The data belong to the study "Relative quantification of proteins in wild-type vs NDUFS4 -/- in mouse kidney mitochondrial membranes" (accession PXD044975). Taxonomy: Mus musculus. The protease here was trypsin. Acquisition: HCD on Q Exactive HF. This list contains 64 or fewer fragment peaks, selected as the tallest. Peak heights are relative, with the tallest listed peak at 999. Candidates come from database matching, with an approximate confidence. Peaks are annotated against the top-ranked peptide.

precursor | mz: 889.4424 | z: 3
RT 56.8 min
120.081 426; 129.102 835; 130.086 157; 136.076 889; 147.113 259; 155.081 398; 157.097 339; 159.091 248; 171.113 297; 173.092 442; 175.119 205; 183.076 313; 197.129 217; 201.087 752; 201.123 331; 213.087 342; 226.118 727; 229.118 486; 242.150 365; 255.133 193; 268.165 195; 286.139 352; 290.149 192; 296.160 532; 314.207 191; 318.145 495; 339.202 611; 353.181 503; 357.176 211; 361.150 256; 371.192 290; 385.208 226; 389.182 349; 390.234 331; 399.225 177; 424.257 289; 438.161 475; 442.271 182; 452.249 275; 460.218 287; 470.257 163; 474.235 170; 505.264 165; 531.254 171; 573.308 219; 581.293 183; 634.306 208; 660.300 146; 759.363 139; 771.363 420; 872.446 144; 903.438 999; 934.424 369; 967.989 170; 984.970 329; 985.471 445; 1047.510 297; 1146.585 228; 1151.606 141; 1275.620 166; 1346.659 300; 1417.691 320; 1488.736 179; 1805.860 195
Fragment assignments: 147.113 -> y1, 390.234 -> y4, 505.264 -> y5, 634.306 -> y6, 771.363 -> y7, 934.424 -> y8, 1047.510 -> y9, 1146.585 -> y10, 1275.620 -> y11, 1346.659 -> y12, 1417.691 -> y13, 1488.736 -> y14, 1805.860 -> y17, 903.438 -> y17^2+, 984.970 -> y18^2+, 201.087 -> b2, 371.192 -> b4, 470.257 -> b5, 129.102 -> y1-H2O, 130.086 -> y1-NH3, 183.076 -> b2-H2O, 296.160 -> b3-H2O, 353.181 -> b4-H2O, 452.249 -> b5-H2O, 581.293 -> b6-H2O, 173.092 -> a2, 155.081 -> int. PG, 157.097 -> int. GV, 171.113 -> int. LG, 201.123 -> int. VE-CO, 229.118 -> int. VE, 242.150 -> int. ALG, 286.139 -> int. GVE, 318.145 -> int. YPG, 385.208 -> int. GVEV, 389.182 -> int. PGYA, 399.225 -> int. LGVE, 460.218 -> int. PGYAA, 531.254 -> int. PGYAAA, 136.076 -> imm(Y), 985.471 -> y18^2+ isotope
Assignment: EALGVEVYPGYAAAEVLYHEDGSVK - 90%
PTMs: none
Calculated mass: 2665.2912 Da
Error: +5.3 ppm
Backbone bonds with an ion: 17 of 24
Species: Mus musculus
Order not shown by the fragments: E1-A2, L3-G4, E6-V7, P9-Y11, G22-V24